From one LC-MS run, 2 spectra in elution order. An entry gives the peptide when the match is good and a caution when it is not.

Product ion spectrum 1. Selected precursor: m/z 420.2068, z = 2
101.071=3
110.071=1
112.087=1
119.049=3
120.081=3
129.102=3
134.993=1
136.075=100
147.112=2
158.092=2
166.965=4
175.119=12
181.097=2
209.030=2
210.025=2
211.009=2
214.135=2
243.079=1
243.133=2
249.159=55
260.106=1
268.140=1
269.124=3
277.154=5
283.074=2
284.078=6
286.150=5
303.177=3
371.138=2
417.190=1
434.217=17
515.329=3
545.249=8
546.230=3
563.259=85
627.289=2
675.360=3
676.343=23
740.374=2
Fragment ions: no assignments
Ranking: no peptide assigned
Observed mass: 838.399 Da

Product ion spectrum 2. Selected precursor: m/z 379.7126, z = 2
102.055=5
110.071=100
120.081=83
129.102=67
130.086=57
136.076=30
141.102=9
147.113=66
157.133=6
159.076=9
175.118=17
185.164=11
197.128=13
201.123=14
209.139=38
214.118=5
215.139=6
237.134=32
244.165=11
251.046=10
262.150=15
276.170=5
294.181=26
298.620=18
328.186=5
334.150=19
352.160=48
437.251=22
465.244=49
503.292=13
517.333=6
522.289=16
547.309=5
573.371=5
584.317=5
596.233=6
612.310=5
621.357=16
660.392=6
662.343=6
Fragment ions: no assignments
Ranking: none found
Observed mass: 757.411 Da

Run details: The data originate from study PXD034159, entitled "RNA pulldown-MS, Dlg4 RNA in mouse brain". Species sampled: Mus musculus. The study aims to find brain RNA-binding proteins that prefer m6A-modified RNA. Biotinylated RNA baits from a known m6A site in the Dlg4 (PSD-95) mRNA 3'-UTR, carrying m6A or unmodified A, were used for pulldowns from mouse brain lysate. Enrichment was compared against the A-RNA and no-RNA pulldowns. Experimental condition: material: brain lysate; extract: RNA pulldown eluate (biotin elution). The protease used was trypsin. The spectra were recorded on Q Exactive HF.